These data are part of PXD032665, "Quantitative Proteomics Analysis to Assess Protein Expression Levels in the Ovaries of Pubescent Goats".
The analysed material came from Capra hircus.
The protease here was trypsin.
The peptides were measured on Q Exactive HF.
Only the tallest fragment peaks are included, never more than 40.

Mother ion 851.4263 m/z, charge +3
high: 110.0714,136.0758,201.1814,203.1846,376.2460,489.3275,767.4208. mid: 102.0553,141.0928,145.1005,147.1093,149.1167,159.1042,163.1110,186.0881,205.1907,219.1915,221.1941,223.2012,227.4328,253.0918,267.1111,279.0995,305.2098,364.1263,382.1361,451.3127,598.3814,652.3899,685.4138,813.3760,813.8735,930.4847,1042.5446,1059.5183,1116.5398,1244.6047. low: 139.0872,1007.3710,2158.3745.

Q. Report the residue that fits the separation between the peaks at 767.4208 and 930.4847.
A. The spacing comes out at 163.0639. That corresponds to tyrosine (Y), residue mass 163.0633.

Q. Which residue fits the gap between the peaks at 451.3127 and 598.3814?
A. Spacing 147.0687 -> phenylalanine (F), residue mass 147.0684.

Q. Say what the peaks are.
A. 102.06 (imm(E)), 110.07 (imm(H)), 136.08 (imm(Y)), 253.09 (int(HD)), 305.21 (cleaved tag), 376.25 (b1), 451.31 (y1), 489.33 (b2), 598.38 (y2), 652.39 (b3), 685.41 (y3), 767.42 (b4), 813.38 (b11++), 813.87 (b11++ iso1), 930.48 (b5), 1059.52 (b6), 1116.54 (b7), 1244.60 (b8)

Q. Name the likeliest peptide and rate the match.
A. (+304.21)-ALYDYEGQEHDELSFK(+304.21)
Reliability: very high

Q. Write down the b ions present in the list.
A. b1, b2, b3, b4, b5, b6, b7, b8 and b11.

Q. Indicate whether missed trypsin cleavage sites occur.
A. There are none.

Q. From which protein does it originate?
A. F-BAR domain-containing protein (A0A8C2N9U1), residues 433 to 448; it is shared, with other genes numbering 3.